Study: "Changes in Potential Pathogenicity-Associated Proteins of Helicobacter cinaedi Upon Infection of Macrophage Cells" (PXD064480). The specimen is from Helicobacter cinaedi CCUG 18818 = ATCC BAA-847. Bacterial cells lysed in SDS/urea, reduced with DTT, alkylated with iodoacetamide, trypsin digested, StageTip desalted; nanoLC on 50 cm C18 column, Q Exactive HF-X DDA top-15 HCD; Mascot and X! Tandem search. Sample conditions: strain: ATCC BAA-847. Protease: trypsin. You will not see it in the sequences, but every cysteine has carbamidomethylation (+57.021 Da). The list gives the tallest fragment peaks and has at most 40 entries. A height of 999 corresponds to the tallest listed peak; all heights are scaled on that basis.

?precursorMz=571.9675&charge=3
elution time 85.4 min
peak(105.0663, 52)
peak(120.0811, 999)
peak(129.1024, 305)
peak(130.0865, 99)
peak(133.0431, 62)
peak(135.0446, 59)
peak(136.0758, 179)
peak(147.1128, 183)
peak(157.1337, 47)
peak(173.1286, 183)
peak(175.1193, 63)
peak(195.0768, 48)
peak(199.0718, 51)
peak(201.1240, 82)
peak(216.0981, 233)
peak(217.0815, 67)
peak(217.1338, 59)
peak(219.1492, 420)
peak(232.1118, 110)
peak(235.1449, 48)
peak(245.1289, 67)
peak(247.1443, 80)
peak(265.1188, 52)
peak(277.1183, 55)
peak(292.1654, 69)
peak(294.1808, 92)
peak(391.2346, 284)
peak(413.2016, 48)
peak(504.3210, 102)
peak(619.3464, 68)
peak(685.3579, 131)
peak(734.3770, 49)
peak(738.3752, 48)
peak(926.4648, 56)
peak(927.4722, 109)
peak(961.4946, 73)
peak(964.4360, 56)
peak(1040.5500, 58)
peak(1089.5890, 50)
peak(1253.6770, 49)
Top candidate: FVSQYKNEVDLPFK (prob. 0.99)
Chemical formula: C81H120N18O23
Precursor error: +1.9 ppm
Explained intensity: 69%
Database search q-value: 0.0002
Protein: Histidine--tRNA ligase (hisS, A0AAI8QH06)
Residues: 89-102
Observed mass: 1712.881 Da
Order not fixed by the main ion series: F1-V2, S3-Y5, N7-V9
Annotated peaks:
imm. F 120.0811
y1-H2O 129.1024
y1-NH3 130.0865
imm. Y 136.0758
y1 147.1128
internal SQ 216.0981
internal PF-CO 217.1338
a2 219.1492
internal PF 245.1289
b2 247.1443
internal YK 292.1654
y2 294.1808
y3 391.2346
y4 504.3210
y5 619.3464
y12^2 734.3770
y8 961.4946
y9 1089.5890